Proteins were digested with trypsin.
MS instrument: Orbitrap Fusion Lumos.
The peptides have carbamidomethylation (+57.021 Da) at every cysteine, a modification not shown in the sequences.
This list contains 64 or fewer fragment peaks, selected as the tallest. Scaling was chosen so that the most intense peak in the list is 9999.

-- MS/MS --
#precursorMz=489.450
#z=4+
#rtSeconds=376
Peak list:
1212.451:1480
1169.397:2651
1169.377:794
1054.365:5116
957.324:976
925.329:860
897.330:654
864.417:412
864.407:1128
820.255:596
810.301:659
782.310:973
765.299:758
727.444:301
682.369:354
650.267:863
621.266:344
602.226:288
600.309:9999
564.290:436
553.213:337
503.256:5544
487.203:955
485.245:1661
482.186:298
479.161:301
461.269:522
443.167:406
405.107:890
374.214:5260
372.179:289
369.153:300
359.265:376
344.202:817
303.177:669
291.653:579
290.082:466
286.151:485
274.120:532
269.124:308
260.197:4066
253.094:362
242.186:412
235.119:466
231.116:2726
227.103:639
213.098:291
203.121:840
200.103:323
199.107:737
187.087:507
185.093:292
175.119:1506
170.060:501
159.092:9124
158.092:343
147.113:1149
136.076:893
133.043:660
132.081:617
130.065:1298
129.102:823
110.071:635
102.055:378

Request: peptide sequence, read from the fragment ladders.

Precursor record: m/z 489.450 | charge 4+ | neutral mass 1953.771 Da.

From a start of water plus a proton (19.018), the y ions read from the C-terminal end:
y1 175.119: +156.101 = R
y2 303.177: +128.058 = Q
y3 374.214: +71.037 = A
y4 503.256: +129.042 = E
y5 600.309: +97.053 = P
MH+ - last y ion: 1354.47 = an unresolved gap

b ladder from the N-terminus, baseline proton = 1.007:
b(n) 487.203: +486.196 = an unresolved gap
b(n) 602.226: +115.023 = D
b(n) 765.299: +163.073 = Y
b(n) 925.329: +160.030 = C(+57.02)
b(n) 1054.365: +129.036 = E
b(n) 1169.397: +115.032 = D

b 1169.397 plus y 600.309 differs from the neutral mass plus two protons by 186.08 = W

Result: [486.196]DYCEDWPEAQR, incomplete where a mass is shown.

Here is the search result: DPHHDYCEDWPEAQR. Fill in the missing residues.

DPHH weighs 486.198, for the gap of 486.196.
The peptide's calculated mass is 1953.770 Da.

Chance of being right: 99%
Assigned peaks: 102.055 is immonium E, 110.071 is immonium H, 133.043 is immonium C(cam), 136.076 is immonium Y, 158.092 is y1-NH3, 159.092 is immonium W, 175.119 is y1, 185.093 is a2, 199.107 is PE-CO internal, 200.103 is AQ internal, 227.103 is PE internal, 235.119 is PH internal, 253.094 is HD internal, 286.151 is y2-NH3, 290.082 is CE internal, 291.653 is y5-H2O++, 303.177 is y2, 372.179 is PHH internal, 374.214 is y3, 405.107 is CED internal, 485.245 is y4-H2O, 487.203 is b4, 503.256 is y4, 553.213 is HHDY internal, 600.309 is y5, 602.226 is b5, 650.267 is PHHDY internal, 765.299 is b6, 810.301 is PHHDYC internal, 897.330 is a7, 925.329 is b7, 1054.365 is b8, 1169.397 is b9